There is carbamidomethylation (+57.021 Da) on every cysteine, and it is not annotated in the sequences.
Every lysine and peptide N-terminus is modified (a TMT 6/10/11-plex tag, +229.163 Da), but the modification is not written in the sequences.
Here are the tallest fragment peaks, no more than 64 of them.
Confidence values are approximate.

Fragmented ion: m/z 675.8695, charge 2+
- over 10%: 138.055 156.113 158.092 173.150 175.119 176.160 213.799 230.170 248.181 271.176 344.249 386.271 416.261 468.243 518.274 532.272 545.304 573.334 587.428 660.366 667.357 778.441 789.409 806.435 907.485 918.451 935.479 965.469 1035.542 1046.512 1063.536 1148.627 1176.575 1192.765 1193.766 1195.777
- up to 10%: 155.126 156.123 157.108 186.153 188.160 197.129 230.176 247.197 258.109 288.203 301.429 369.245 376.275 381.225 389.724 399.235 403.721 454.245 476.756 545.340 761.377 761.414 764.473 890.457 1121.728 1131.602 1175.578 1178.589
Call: RGFSEEQLR
P(correct): 99%
Modifications: only the fixed ones; Elemental formula: C55[13C]4H96N17[15N]O18; Monoisotopic mass: 1349.7255 Da; Precursor mass error: -0.7 ppm; Share of listed intensity explained: 60%; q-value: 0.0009; Taxon: Mus musculus; Observed mass: 1349.724 Da; Order not shown by the fragments: G2-F3, S4-E5
Peaks accounted for:
- y1-H2O, 157.108
- y1-NH3, 158.092
- y1, 175.119
- cleaved tag, 230.170
- internal EQ, 258.109
- y2-NH3, 271.176
- y2, 288.203
- b1, 386.271
- y3-NH3, 399.235
- b5++, 403.721
- y3, 416.261
- b6++, 468.243
- b7++, 532.272
- y4, 545.304
- b3-NH3, 573.334
- b4-NH3, 660.366
- p-NH3++, 667.357
- y6, 761.377
- a5, 778.441
- b5-NH3, 789.409
- b5, 806.435
- a6, 907.485
- b6-NH3, 918.451
- b6, 935.479
- y8, 965.469
- a7, 1035.542
- b7-NH3, 1046.512
- b7, 1063.536

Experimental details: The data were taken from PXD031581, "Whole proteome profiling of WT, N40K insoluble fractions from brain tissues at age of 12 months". organism=Mus musculus. The sample: run type: fraction series; material: hippocampus; time: 12 months of age; extract: RIPA-insoluble fraction (8 M urea, 2% SDS); tmt mix: wild type and N40K transgenic; fraction: 33. Enzyme used for proteolysis: trypsin. For these measurements the instrument was Q Exactive HF and fragmentation was done by HCD.